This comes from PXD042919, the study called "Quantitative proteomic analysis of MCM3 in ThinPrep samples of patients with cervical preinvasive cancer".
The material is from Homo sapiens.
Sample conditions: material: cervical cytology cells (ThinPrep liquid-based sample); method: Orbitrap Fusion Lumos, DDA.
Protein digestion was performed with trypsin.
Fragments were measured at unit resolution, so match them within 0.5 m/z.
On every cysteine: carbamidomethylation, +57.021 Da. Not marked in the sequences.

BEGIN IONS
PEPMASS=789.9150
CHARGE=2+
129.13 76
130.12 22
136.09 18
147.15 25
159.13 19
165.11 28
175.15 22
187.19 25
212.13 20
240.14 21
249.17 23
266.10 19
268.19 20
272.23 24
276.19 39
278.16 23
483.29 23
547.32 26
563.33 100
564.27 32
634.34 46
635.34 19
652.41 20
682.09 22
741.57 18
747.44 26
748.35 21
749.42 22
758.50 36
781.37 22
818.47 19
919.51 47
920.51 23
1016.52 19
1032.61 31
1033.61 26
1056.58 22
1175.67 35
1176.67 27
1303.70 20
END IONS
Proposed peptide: M[Oxidation]QKE[Methyl]ITALAPSTMK
Posterior probability: 90%
PTMs: oxidation on M1 and methylation on E4
Molecular formula: C67H119N17O22S2
Monoisotopic mass: 1577.8157 Da
Cleavages seen: 10 of 13
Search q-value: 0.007
Peak assignments: 129.13 (y1-H2O+) | 147.15 (y1+) | 276.19 (b2+) | 278.16 (y2+) | 547.32 (b4+) | 563.33 (y5+) | 564.27 (y5+ isotope) | 634.34 (y6+) | 635.34 (y6+ isotope) | 652.41 (y12++) | 747.44 (y7+) | 818.47 (y8+) | 919.51 (y9+) | 920.51 (y9+ isotope) | 1016.52 (b9+) | 1032.61 (y10+) | 1033.61 (y10+ isotope) | 1175.67 (y11+) | 1176.67 (y11+ isotope) | 1303.70 (y12+)